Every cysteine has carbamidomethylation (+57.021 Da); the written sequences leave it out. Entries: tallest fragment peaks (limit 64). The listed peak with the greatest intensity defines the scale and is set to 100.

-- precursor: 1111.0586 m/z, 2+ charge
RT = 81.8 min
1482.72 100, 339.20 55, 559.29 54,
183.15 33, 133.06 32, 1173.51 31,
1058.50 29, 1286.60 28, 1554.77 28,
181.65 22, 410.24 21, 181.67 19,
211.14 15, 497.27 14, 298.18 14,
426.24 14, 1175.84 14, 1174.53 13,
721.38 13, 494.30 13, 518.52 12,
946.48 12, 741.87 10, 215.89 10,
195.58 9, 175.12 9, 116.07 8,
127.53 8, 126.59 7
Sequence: EISPIQAPVLDEQNQPTGER 0.90
Chemical formula: C94H153N27O35
Calculated monoisotopic mass: 2220.1022 Da
Mass error: +0.2 ppm
Share of listed intensity explained: 57%
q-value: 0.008
Protein: Steroid 3-ketoacyl-CoA thiolase (fadA5, I6XHI4)
Organism: Mycobacterium tuberculosis
Precursor neutral mass: 2220.103 Da
Residues whose order the peaks leave open: E1-S3, P4-A7, P8-V9, E12-Q15, P16-E19
Assigned peaks: 175.12 is y1 | 559.29 is y5 | 1058.50 is y9 | 1173.51 is y10 | 1286.60 is y11 | 1482.72 is y13 | 741.87 is y13(2+) | 946.48 is y17(2+) | 721.38 is b7-H2O | 298.18 is ISP internal | 339.20 is PIQ internal | 426.24 is SPIQ internal

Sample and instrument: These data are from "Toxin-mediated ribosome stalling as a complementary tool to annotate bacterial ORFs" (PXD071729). The sample is from Mycobacterium tuberculosis H37Rv. Digested with trypsin. The spectra were recorded on Orbitrap Eclipse.